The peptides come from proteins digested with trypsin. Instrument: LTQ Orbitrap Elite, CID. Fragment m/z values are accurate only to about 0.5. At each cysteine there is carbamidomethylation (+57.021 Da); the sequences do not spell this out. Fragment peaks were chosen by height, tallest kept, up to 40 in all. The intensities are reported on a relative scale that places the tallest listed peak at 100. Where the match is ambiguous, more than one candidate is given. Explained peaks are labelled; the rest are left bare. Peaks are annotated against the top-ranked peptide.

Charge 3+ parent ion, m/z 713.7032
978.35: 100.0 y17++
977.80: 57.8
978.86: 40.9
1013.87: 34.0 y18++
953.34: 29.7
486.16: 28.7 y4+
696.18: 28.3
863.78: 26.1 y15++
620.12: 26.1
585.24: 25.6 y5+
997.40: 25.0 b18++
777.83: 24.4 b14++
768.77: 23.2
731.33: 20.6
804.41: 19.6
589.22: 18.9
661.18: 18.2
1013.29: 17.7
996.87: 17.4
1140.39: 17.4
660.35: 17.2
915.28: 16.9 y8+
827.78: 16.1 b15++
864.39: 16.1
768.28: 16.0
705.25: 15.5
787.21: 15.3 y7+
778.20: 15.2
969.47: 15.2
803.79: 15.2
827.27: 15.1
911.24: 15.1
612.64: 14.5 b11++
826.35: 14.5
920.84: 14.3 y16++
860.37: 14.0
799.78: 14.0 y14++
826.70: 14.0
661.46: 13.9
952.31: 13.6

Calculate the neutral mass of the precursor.
2138.088 Da, from (m/z − 1.00728) × 3.

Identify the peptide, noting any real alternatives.
LADLEDVHAFLQSDVPELK (confidence 99%)

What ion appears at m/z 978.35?
For m/z 978.35, the assignment is y17++: the last 17 residues (DLEDVHAFLQSDVPELK), charge 2+.

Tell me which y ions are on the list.
y4, y5, y7, y8, y14, y15, y16, y17 and y18.